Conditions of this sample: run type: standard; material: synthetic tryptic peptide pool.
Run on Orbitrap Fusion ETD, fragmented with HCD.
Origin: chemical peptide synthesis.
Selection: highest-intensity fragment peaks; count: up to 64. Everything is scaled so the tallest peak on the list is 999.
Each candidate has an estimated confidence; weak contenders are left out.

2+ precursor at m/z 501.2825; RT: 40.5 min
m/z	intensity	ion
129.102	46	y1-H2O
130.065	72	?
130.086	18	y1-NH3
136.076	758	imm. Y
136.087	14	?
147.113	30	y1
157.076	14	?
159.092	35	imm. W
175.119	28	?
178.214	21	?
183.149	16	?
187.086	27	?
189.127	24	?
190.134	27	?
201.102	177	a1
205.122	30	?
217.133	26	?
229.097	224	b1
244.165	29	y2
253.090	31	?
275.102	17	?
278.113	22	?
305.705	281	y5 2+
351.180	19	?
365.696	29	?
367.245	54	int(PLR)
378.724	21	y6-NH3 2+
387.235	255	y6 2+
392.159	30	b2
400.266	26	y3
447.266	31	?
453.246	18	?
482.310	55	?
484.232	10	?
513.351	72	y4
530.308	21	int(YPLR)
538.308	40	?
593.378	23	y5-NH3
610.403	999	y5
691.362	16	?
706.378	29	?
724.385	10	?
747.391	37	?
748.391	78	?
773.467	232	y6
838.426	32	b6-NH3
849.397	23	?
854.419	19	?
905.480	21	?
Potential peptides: {"[+42.0106]-WYPLRPK": 0.85}
Mods: acetylation on the N-terminus | Theoretical neutral mass: 1000.5494 Da | Mass error: +1.0 ppm | Order not shown by the fragments: none